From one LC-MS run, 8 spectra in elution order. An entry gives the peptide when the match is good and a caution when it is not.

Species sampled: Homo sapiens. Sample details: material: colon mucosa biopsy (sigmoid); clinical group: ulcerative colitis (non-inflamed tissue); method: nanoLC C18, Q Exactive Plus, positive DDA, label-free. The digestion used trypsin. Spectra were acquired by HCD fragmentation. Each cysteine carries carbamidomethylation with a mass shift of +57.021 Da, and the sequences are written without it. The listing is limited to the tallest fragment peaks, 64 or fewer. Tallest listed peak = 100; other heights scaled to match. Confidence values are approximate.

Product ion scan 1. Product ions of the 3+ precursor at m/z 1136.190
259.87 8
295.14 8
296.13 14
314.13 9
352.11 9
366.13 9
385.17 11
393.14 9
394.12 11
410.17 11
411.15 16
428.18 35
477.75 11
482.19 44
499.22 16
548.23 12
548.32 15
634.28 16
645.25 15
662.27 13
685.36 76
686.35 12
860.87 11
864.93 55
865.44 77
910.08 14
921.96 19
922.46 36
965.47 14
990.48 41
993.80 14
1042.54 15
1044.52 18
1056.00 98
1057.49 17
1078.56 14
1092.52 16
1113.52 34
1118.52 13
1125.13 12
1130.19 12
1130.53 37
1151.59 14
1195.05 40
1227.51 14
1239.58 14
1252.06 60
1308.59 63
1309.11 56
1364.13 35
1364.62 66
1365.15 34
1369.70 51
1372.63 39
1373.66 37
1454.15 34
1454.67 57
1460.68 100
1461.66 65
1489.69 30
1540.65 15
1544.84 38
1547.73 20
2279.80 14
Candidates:
  NPTDAYQLNYDMHNPFDICAASYRPIYR picked at isotope +1 (prob. 90%)
Elemental formula: C151H217N41O46S2; Monoisotopic mass: 3404.5343 Da; Explained intensity: 64%
Fragment matches: y17++ 1056.00 | y14++ iso1 865.44 | y11++ 685.36 | y22-NH3++ iso1 1364.62 | y21++ 1308.59 | y20++ 1252.06 | y14++ 864.93 | y11 1369.70 | b5-NH3 482.19 | y16++ 990.48 | y19++ 1195.05 | y22++ 1372.63 | parent-NH3+++ iso1 1130.53 | y15++ iso1 922.46 | b4 428.18 | y22-NH3++ 1364.13 | y23++ 1454.15 | y18++ 1113.52 | y24++ 1489.69 | y15++ 921.96 | b5 499.22 | b4-NH3 411.15 | a6 634.28 | b6-NH3 645.25 | y4 548.32 | y9-H2O 1078.56 | b3-NH3 296.13 | y10-NH3 1239.58 | b6 662.27 | parent-NH3+++ 1130.19 | int. PTDAY 548.23 | b4-H2O 410.17 | y7++ 477.75 | int. NYD 393.14 | int. PTD 314.13 | b3-H2O 295.14

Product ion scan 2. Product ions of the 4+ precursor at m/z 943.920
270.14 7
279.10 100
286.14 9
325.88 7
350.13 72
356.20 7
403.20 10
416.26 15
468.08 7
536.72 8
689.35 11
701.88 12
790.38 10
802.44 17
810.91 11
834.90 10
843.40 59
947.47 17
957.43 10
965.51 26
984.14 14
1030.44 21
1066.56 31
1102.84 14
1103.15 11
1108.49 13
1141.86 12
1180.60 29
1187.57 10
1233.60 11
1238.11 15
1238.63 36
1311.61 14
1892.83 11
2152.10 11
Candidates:
  YDAVDMQDMNN[+0.9840]PLSHYWISSSHNTYLTGDQLR (prob. 30%)
  YDAVDMQDMN[+0.9840]NPLSHYWISSSHNTYLTGDQLR (prob. 30%)
  YDAVDMQ[+0.9840]DMNNPLSHYWISSSHNTYLTGDQLR (prob. 25%)
  YDAVDMQDMNNPLSHYWISSSHNTYLTGDQLR picked at isotope +1 (prob. 5%)
Fragment matches (best match): b2 279.10 | b3 350.13 | y9 1066.56 | y10 1180.60 | y8 965.51 | y7 802.44 | y3 416.26 | y21++ 1238.11 | y25+++ 984.14 | y29+++ 1141.86 | y6 689.35 | int. DAV 286.14

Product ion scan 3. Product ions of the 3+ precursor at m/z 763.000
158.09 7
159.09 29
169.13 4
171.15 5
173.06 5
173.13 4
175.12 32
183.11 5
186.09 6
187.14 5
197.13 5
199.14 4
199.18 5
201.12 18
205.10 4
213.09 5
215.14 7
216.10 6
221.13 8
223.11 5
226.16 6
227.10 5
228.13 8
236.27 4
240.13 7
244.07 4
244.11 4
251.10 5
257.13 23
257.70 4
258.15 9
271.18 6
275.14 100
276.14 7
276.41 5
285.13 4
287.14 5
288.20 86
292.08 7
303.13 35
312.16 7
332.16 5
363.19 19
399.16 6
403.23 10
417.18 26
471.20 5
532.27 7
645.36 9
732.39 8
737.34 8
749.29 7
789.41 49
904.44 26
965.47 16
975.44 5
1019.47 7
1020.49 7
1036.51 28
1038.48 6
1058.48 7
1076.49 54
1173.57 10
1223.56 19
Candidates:
  MCINTEWGAFGDDGSLEDIR picked at isotope +1 (prob. 90%)
Elemental formula: C96H144N26O35S2; Monoisotopic mass: 2284.9729 Da; Explained intensity: 55%
Fragment matches: y2 288.20 | y10 1076.49 | y7 789.41 | y1 175.12 | imm. W 159.09 | y8 904.44 | int. TEW 417.18 | y11 1223.56 | int. SL 201.12 | y3 403.23 | y5 645.36 | int. GSL 258.15 | y6 732.39 | int. IN 228.13 | b2 292.08 | y9 1019.47 | int. GSL-H2O 240.13 | y10-H2O 1058.48 | y4 532.27 | b6 749.29 | y1-NH3 158.09 | int. NT 216.10 | y2-NH3 271.18 | int. GD 173.06 | int. SL-H2O 183.11 | int. SL-CO 173.13 | int. WG 244.11 | int. FG 205.10

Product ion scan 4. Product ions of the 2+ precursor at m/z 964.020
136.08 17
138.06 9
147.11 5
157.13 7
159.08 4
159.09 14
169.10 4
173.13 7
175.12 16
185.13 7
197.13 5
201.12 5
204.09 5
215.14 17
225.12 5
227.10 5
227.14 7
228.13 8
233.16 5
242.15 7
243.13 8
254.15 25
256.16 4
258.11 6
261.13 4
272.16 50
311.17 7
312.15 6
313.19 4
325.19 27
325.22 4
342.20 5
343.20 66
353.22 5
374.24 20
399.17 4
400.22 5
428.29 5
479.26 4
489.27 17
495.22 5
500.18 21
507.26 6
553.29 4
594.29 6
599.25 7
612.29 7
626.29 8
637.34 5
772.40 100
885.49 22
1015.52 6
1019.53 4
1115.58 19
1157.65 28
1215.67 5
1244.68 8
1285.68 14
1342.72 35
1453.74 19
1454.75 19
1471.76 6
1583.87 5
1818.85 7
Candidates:
  SAIAIQGGLTELPWDGGLK picked at isotope +1 (prob. 85%)
Elemental formula: C87H140N22O27; Monoisotopic mass: 1925.0258 Da; Explained intensity: 67%
Fragment matches: y7 772.40 | b4 343.20 | b3 272.16 | y13 1342.72 | b4-H2O 325.19 | b3-H2O 254.15 | y8 885.49 | y4 374.24 | y14-NH3 iso1 1454.75 | y10 1115.58 | y14-NH3 1453.74 | y5 489.27 | int. LT 215.14 | imm. W 159.09 | y12 1285.68 | int. EL 243.13 | int. PWDGGL 626.29 | int. GGL 228.13 | int. IQ 242.15 | int. AI 185.13 | int. AI-CO 157.13 | int. LT-H2O 197.13 | y1 147.11 | int. EL-H2O 225.12 | int. AIQ 313.19 | b2 159.08 | int. AIA 256.16 | int. PWD 399.17

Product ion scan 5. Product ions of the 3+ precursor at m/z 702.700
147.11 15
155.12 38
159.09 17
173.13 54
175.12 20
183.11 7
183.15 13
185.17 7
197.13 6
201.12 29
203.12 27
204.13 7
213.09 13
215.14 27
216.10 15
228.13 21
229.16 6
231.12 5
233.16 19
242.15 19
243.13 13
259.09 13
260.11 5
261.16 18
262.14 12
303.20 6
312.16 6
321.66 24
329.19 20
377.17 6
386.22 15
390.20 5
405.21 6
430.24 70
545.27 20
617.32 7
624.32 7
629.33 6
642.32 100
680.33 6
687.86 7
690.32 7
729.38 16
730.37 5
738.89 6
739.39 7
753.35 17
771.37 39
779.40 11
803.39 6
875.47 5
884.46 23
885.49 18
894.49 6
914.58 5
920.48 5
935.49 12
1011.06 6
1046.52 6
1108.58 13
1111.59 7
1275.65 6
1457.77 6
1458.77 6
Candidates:
  FLEVQYLTGGLIEPDTPGR picked at isotope +1 (prob. 90%)
Elemental formula: C96H149N23O30; Monoisotopic mass: 2104.0841 Da; Explained intensity: 54%
Fragment matches: y6 642.32 | y4 430.24 | y7 771.37 | int. LT 215.14 | y6++ 321.66 | y8 884.46 | int. VQ 228.13 | y1 175.12 | y3 329.19 | y5 545.27 | a2 233.16 | b2 261.16 | y7-H2O 753.35 | int. TGG 216.10 | int. LE 243.13 | int. PD 213.09 | b10 1108.58 | y6-H2O 624.32 | y11 1111.59 | b5 617.32 | y3-NH3 312.16 | int. LT-H2O 197.13 | int. QYL 405.21 | b3 390.20 | b7-H2O 875.47

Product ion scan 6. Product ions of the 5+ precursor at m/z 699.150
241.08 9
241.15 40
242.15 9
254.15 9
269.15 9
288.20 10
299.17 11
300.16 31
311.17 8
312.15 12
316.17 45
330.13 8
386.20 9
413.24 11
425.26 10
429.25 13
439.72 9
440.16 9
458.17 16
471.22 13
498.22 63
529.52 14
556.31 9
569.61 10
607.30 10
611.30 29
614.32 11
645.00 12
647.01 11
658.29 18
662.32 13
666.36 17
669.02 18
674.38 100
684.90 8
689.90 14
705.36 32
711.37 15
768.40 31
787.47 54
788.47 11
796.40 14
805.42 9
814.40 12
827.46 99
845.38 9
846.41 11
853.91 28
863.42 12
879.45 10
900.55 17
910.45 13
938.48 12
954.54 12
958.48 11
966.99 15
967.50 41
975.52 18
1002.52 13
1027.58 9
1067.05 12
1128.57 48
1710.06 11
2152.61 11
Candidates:
  MALIQMGSVEEAVQ[+0.9840]ALIDLHNHDLGENHHLR (prob. 75%)
  MALIQMGSVEEAVQALIDLHNHDLGENHHLR picked at isotope +1 (prob. 15%)
Fragment matches (best match): b3 316.17 | int. EAV 300.16 | y20+++ 768.40 | y14++ 853.91 | y8 975.52 | y16++ 966.99 | y13++ 796.40 | y11-H2O++ 662.32 | y15++ 910.45 | b4 429.25 | y17++ 1002.52 | y16+++ 645.00 | b8-H2O 814.40 | y18++ 1067.05 | y8-NH3 958.48 | int. VQ[+0.9840]AL 413.24 | y15+++ 607.30 | y2 288.20 | y14+++ 569.61 | y3 425.26 | int. EEA 330.13

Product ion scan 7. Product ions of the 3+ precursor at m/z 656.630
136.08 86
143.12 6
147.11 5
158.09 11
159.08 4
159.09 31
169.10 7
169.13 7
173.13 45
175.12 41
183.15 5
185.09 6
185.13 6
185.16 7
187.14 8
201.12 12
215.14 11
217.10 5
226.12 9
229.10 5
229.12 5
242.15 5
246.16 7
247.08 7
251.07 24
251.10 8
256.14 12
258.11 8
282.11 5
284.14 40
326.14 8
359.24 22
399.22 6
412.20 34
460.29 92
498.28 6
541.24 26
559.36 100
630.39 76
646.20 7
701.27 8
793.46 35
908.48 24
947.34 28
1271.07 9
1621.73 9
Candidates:
  [+42.0106]-ADPWQECMDYAVTLAR (prob. 99%)
Elemental formula: C85H126N22O28S2; Monoisotopic mass: 1966.8553 Da; Explained intensity: 81%
Fragment matches: y5 559.36 | y4 460.29 | imm. Y 136.08 | y6 630.39 | int. VT-CO 173.13 | y1 175.12 | int. PW 284.14 | y7 793.46 | int. PWQ 412.20 | imm. W 159.09 | int. PWQE 541.24 | y8 908.48 | y3 359.24 | int. VT 201.12 | int. PW-CO 256.14 | y1-NH3 158.09 | int. TL 215.14 | b3 326.14 | int. TL-CO 187.14 | int. PWQEC 701.27 | int. QE 258.11 | y2 246.16 | int. MD 247.08 | int. LA 185.13

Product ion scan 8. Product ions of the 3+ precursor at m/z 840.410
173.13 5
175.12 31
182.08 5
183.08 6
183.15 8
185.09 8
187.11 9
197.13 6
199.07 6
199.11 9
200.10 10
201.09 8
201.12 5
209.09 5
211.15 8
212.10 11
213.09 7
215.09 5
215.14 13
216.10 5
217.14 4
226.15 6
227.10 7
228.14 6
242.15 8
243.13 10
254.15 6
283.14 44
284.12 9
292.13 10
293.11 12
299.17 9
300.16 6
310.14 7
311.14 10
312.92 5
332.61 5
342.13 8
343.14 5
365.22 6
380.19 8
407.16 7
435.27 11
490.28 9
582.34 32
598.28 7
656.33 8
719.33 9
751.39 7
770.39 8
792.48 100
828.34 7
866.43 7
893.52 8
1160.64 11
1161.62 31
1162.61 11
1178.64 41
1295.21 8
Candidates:
  FYTEDGNWDLVGNNTPIFFIR picked at isotope +1 (prob. 90%)
Elemental formula: C118H164N28O34; Monoisotopic mass: 2517.1965 Da; Explained intensity: 49%
Fragment matches: y6 792.48 | a2 283.14 | y10 1178.64 | y4 582.34 | y1 175.12 | y10-NH3 1161.62 | y3 435.27 | b2 311.14 | int. TP 199.11 | int. PI 211.15 | y7 893.52 | int. PI-CO 183.15 | int. NT 216.10